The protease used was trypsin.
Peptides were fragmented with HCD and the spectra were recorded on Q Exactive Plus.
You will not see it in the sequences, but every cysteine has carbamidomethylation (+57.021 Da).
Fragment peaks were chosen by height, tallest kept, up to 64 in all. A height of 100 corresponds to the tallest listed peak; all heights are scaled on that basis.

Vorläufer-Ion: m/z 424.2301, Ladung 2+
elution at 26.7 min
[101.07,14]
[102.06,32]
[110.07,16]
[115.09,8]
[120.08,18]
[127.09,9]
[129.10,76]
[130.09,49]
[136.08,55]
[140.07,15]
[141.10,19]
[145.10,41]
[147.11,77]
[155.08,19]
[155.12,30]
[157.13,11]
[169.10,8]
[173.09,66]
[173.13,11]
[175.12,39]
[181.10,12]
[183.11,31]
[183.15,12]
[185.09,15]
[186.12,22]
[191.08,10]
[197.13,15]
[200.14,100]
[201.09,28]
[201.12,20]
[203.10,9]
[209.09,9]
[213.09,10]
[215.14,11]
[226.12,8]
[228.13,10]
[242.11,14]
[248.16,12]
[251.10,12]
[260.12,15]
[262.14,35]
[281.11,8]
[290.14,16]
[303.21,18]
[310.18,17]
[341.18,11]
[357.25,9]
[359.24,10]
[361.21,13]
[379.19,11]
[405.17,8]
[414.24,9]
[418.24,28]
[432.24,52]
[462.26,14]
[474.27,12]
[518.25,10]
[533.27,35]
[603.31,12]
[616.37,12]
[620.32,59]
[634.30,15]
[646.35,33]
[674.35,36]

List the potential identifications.
NISATVDK [98%]

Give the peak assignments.
a2 at 200.14, y1 at 147.11, y1-18 at 129.10, y6 at 620.32, y1-17 at 130.09, y2 at 262.14, int SAT at 260.12, y4 at 462.26, int SAT-18 at 242.11, y3 at 361.21, b2 at 228.13

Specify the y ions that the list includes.
y1, y2, y3, y4 and y6.

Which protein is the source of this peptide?
Exocyst complex component 6B (EXOC6B, Q9Y2D4), residues 126 to 133.